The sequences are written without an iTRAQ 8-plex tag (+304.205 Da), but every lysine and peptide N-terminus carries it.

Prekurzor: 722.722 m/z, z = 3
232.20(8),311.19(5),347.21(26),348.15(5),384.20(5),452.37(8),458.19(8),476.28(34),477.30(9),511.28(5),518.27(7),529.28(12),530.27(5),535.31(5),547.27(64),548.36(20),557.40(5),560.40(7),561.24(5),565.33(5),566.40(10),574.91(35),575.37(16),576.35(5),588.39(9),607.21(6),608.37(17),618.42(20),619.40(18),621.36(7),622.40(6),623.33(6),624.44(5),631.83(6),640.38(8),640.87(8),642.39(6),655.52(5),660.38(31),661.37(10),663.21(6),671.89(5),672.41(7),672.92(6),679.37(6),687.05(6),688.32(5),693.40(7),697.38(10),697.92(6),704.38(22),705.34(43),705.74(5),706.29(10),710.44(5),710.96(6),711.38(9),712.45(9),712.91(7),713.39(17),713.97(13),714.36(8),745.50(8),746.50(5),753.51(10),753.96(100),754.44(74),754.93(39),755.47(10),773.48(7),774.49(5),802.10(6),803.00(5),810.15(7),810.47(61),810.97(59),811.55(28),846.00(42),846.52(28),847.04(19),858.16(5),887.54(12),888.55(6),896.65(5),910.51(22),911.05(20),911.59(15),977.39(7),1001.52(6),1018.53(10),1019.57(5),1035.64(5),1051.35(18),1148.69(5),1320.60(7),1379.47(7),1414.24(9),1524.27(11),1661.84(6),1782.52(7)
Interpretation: FSPLTANLMNLLAEN(+0.98)GR
Confidence: 0.95
Molecular formula: C88[13C]7H156N25[15N]O29S
Calculated monoisotopic mass: 2165.1457 Da
Explained intensity: 45%
Bonds covered: 11 of 16
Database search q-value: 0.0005
Precursor neutral mass: 2165.144 Da
Peak annotations: 232.20 -> y2, 347.21 -> y3, 452.37 -> b1, 458.19 -> y4-18, 476.28 -> y4, 477.30 -> y4 M+1, 511.28 -> a2, 529.28 -> y5-18, 547.27 -> y5, 548.36 -> y5 M+1, 566.40 -> y10(2+), 574.91 -> b8(2+), 608.37 -> a3, 618.42 -> b3-18, 623.33 -> y11(2+), 640.38 -> b9(2+), 642.39 -> y6-18, 660.38 -> y6, 661.37 -> y6 M+1, 697.38 -> b10(2+), 753.96 -> b11(2+), 773.48 -> y7, 810.47 -> b12(2+), 846.00 -> b13(2+), 858.16 -> y16(2+), 887.54 -> y8, 888.55 -> y8 M+1, 910.51 -> b14(2+), 1001.52 -> y9-17, 1018.53 -> y9, 1019.57 -> y9 M+1, 1035.64 -> b7, 1148.69 -> b8

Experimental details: Source organism: Rattus norvegicus. The sample: strain: Sprague Dawley; material: primary neonatal cardiomyocytes; treatment: anti-Flag immunoprecipitation; medium: DMEM/F12 with 10% fetal bovine serum; mixed conditions: 3 Flag-MEF2A transfected and 3 non-transfected control IPs. Protease for the digest: trypsin. The spectra come from Orbitrap Fusion, and fragmentation was by CID. The fragment scans are low resolution (about ±0.5 m/z).